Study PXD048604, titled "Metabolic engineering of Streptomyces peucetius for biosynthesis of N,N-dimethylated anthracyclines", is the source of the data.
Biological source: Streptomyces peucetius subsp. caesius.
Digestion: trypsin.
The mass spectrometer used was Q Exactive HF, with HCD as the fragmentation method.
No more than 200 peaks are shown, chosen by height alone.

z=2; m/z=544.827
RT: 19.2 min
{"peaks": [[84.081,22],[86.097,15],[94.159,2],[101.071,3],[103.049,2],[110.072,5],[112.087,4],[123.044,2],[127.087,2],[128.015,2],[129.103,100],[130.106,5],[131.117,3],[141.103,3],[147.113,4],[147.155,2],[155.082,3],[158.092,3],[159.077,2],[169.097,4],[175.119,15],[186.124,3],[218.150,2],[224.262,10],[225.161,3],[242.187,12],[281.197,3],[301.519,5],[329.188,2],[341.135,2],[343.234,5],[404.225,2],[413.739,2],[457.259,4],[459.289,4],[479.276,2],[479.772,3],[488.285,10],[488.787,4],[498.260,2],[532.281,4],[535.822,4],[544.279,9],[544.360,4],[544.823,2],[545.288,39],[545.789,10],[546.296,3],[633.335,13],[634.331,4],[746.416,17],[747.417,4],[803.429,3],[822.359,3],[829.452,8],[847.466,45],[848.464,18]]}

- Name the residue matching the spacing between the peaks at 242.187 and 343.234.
  Observed difference: 101.047. Matching residue: threonine (T). Residue mass: 101.048.

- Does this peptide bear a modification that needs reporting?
  Negative.

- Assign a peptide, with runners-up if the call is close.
  IKTLTQQTR
Confidence in the match: confident

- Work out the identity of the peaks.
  {"84.081": "imm(K-NH3)", "86.097": "imm(L/I)", "101.071": "imm(Q)", "112.087": "imm(R-NH3)", "158.092": "y1-NH3", "175.119": "y1", "225.161": "b2-NH3", "242.187": "b2", "343.234": "b3", "404.225": "y3", "479.276": "y8-H2O²⁺", "479.772": "y8-NH3²⁺", "488.285": "y8²⁺", "488.787": "y8²⁺ M+1", "532.281": "y4", "535.822": "prec-H2O²⁺", "544.823": "prec²⁺", "633.335": "y5", "746.416": "y6", "747.417": "y6 M+1", "829.452": "y7-H2O", "847.466": "y7", "848.464": "y7 M+1"}

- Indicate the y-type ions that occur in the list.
  y1, y3, y4, y5, y6, y7 and y8.

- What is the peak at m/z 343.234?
  You are looking at b3 at m/z 343.234, which corresponds to the first 3 residues (IKT), charge 1+.

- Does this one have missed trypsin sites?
  Missed cleavages: 1; C-terminal to K2.

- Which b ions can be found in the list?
  b2 and b3.